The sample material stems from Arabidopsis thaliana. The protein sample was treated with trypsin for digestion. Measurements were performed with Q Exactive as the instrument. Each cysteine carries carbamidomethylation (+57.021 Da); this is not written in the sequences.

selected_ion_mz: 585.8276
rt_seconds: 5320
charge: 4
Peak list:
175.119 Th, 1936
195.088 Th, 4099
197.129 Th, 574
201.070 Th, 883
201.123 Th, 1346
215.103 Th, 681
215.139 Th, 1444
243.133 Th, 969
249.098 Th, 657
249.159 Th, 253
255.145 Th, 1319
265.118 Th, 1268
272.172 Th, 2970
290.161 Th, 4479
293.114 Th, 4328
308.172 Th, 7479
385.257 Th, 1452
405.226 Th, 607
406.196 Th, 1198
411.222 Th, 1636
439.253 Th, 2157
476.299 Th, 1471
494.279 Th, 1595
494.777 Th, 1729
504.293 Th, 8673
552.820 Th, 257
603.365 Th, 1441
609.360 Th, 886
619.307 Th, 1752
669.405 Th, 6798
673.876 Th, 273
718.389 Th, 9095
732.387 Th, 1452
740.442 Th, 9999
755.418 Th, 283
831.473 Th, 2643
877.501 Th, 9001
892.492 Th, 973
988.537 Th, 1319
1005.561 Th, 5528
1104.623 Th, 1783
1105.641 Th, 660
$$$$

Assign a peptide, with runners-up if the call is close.
HGLPVVDLYELVQHAGNILPR (99%)

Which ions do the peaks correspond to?
y1 175.119 | y2 272.172 | y3 385.257 | y6 669.405 | y7 740.442 | y8 877.501 | y8 2+ 439.253 | y9 1005.561 | y10 1104.623 | y10 2+ 552.820 | y11 2+ 609.360 | y12 2+ 673.876 | y13 2+ 755.418 | b2 195.088 | b3 308.172 | b4 405.226 | b5 504.293 | b6 603.365 | b7 718.389 | b8 831.473 | y2-NH3 255.145 | y9-NH3 988.537 | b3-H2O 290.161 | a5 476.299 | int(PV) 197.129 | int(VD) 215.103 | int(EL-CO) 215.139 | int(EL) 243.133 | int(YE-CO) 265.118 | int(YE) 293.114 | int(LYE) 406.196 | int(PVVD) 411.222

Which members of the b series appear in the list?
b2, b3, b4, b5, b6, b7 and b8.

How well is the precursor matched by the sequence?
Compared with the calculated m/z (585.8260), the error amounts to +2.7 ppm.

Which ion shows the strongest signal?
Peak at m/z 740.442, assigned y7: the last 7 residues (AGNILPR), charge 1+.